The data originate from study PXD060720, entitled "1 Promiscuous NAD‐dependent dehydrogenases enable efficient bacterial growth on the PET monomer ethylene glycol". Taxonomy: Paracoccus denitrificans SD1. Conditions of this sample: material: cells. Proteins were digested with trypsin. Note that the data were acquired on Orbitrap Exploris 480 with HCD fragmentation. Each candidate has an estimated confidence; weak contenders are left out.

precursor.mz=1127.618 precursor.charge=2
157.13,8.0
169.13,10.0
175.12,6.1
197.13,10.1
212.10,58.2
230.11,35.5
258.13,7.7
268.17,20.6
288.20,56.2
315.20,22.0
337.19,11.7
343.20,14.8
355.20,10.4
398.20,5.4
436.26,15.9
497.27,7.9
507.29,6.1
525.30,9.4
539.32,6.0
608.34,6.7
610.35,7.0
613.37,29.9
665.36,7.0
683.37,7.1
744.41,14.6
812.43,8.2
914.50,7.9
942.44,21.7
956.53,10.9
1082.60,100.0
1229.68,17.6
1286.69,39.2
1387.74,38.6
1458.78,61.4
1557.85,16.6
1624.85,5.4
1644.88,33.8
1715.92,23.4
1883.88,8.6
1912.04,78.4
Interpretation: GTAIPVASVATGFPAGLMPLDLR - very strong, 99%
Modified residues: none
Matched intensity: 85%
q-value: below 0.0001
From protein: Deoxyribose-phosphate aldolase (Pden_3897, A1B8W9)
Taxon: Paracoccus denitrificans
Residues the ladder does not order: G1-A3, P5-V6, P14-A15, G16-L17, P19-D21
Annotated peaks: 175.12 y1; 288.20 y2; 613.37 y5; 744.41 y6; 914.50 y8; 1082.60 y10; 1229.68 y11; 1286.69 y12; 1387.74 y13; 1458.78 y14; 1557.85 y15; 1644.88 y16; 1715.92 y17; 1912.04 y19; 956.53 y19^2; 230.11 b3; 343.20 b4; 539.32 b6; 610.35 b7; 212.10 b3-H2O; 315.20 a4; 169.13 int PV-CO; 197.13 int PV; 268.17 int PVA; 355.20 int PVAS; 525.30 int PVASVA